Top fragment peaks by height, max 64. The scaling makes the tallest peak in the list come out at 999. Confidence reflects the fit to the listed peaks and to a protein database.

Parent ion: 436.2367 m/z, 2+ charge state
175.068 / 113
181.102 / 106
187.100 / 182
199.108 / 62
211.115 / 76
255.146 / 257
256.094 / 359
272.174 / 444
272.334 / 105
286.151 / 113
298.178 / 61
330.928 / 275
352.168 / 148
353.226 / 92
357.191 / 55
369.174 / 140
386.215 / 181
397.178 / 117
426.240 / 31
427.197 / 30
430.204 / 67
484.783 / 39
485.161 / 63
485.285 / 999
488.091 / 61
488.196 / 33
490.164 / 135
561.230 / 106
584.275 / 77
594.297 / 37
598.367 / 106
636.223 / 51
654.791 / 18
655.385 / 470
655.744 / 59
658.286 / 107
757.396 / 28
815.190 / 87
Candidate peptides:
1. DTGLVNPR (99%)
Mods: none; Calculated monoisotopic mass: 870.4559 Da; Intensity explained: 54%; Backbone bonds with an ion: 5 of 7; Observed mass: 870.459 Da; Order not shown by the fragments: D1-T2, P7-R8
Interpreted peaks: 485.29 -> y4; 655.39 -> y6; 272.17 -> y2; 256.09 -> b3-H2O; 255.15 -> y2-NH3; 386.22 -> y3; 369.17 -> b4-H2O; 598.37 -> y5

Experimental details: The biological material was derived from Mus musculus. Decellularized scaffolds extracted with 4% CHAPS buffer, urea, on-filter (FASP) trypsin digestion, ZipTip C18 desalting; nanoHPLC 90 min 2–44% acetonitrile gradient on Impact II ESI-QTOF, label-free quantification. The digestion used trypsin. Acquired on impact II.